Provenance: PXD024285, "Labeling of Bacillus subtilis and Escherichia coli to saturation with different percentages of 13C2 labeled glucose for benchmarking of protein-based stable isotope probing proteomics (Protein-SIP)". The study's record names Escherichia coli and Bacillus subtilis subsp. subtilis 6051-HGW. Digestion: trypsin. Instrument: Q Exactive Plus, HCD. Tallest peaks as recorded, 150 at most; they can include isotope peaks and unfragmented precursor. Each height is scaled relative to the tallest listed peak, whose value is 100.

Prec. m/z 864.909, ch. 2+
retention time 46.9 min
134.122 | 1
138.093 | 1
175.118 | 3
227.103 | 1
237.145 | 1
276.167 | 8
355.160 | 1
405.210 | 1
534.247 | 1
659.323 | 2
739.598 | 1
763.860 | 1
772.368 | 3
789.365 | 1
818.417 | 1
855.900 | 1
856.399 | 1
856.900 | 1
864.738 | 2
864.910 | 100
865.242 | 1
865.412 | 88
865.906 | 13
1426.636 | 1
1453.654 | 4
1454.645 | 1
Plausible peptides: {"ANPEQLEEQREETR": "99%"}
Mods: none
Formula: C69H113N23O29
Theoretical neutral mass: 1727.8075 Da
Share of listed intensity explained: 97%
Backbone bonds with an ion: 7 of 13
Protein match: Regulator of ribonuclease activity B (rraB, P0AF91)
Protein positions: 2-15
Organism: Escherichia coli
Order not shown by the fragments: A1-N2, P3-E4, Q5-E8, Q9-R10
Matched peaks:
m/z 175.118: y(1)
m/z 227.103: internal-PE
m/z 276.167: y(2)
m/z 355.160: internal-PEQ
m/z 405.210: y(3)
m/z 534.247: y(4)
m/z 659.323: y(10)++
m/z 763.860: y(12)-NH3++
m/z 772.368: y(12)++
m/z 818.417: y(6)
m/z 855.900: precursor-H2O++
m/z 856.399: precursor-NH3++
m/z 856.900: precursor-NH3++ isotope
m/z 864.910: precursor++
m/z 865.412: precursor++ isotope
m/z 865.906: precursor++ 2nd isotope
m/z 1453.654: b(12)
m/z 1454.645: b(12) isotope